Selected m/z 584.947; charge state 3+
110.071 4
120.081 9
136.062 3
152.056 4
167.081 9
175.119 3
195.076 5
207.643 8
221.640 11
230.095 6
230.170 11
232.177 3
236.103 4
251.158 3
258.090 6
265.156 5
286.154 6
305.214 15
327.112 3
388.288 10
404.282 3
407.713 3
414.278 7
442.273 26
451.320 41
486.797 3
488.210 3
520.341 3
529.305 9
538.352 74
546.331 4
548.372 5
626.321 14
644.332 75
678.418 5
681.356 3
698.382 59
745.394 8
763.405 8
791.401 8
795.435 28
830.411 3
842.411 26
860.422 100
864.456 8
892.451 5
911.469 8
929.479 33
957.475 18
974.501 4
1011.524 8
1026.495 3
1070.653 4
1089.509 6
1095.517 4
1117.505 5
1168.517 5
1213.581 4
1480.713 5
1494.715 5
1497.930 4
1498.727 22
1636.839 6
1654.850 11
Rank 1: [TMTpro]-HSDFS[Phospho]PC[Carbamidomethyl]SK[TMTpro] (near certain)
PTMs: a TMTpro tag on the N-terminus, phosphorylation on S5, carbamidomethylation on C7 and a TMTpro tag on K9
Intensity explained: 68%
Bond coverage: 8 of 8
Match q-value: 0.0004
Protein match: Multiple myeloma tumor-associated protein 2 homolog (Mmtag2, Q99LX5)
Measured neutral mass: 1751.819 Da
Order taken from the database: none
Labelled peaks:
- imm(H), 110.07
- imm(F), 120.08
- b1²⁺, 221.64
- int PC[Carbamidomethyl]-CO, 230.10
- int PC[Carbamidomethyl], 258.09
- b2²⁺, 265.16
- whole tag, 305.21
- a1, 414.28
- b1, 442.27
- y1, 451.32
- y2-H2O, 520.34
- b2, 529.31
- y2, 538.35
- b3-H2O, 626.32
- b3, 644.33
- y3-NH3, 681.36
- y3, 698.38
- a4, 763.41
- b4, 791.40
- y4, 795.44
- b5-H3PO4, 860.42
- y5-H3PO4, 864.46
- b6-H3PO4, 957.48
- y6-H3PO4, 1011.52
- b7-H3PO4, 1117.51
- y8-H3PO4, 1213.58

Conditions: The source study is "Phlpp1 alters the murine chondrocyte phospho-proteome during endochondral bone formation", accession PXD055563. The analysed material came from Mus musculus. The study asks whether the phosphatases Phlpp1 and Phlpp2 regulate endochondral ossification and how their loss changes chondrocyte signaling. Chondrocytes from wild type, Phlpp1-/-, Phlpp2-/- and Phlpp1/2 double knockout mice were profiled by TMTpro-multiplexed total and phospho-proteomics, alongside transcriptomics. Sample conditions: material: chondrocytes; extract: phosphopeptide enriched (Fe-NTA); fraction: 07. Enzymatic digestion was performed using trypsin. Acquisition instrument: Orbitrap Fusion Lumos.